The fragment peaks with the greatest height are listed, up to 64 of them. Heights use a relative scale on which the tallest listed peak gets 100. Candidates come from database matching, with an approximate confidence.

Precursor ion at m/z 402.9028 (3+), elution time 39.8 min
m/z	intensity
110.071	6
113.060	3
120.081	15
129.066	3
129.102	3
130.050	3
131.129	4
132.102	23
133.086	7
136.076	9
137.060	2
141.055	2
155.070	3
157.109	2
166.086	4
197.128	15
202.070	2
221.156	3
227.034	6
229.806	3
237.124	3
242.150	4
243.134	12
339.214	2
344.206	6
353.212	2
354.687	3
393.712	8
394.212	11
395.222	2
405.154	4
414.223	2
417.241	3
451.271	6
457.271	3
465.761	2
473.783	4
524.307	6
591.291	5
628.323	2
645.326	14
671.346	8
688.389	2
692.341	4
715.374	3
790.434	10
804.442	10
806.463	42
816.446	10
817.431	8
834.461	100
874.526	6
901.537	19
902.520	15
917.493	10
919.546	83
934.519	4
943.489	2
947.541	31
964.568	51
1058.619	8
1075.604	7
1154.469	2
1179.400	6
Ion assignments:
- y1 +L, 132.102
- b2 2+ +RR, 157.109
- b3 2+ +K, 221.156
- b5 2+ +YT, 353.212
- b6 +E, 834.461
- b7 +L, 947.541
- b8 +Q, 1075.604
- y2-H2O, 242.150
- y2-NH3, 243.134
- b5-NH3, 688.389
- b5-H2O 2+, 344.206
- b6-H2O, 816.446
- b6-NH3, 817.431
- b7-NH3 2+, 465.761
- a6, 806.463
- a7, 919.546
- imm(Y), 136.076
Interpretation: RRKYTELQL (99%)
Mods: none
Chemical formula: C53H91N17O15
Error: -1.2 ppm
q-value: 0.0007
Protein match: RNA-binding protein 26 (RBM26, Q5T8P6)
Location: 835-843
Neutral mass: 1205.687 Da
Residues the ladder does not order: Y4-T5

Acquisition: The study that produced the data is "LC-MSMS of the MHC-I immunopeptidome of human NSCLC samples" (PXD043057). Species sampled: Homo sapiens. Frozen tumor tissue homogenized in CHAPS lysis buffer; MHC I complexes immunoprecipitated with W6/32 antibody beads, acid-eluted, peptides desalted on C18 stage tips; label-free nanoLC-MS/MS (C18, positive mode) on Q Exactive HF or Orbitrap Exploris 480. Experimental condition: material: lung tumor tissue; clinical group: non-small cell lung carcinoma; extract: MHC class I immunoprecipitation (W6/32), eluted peptides. There was no protease digestion in this experiment.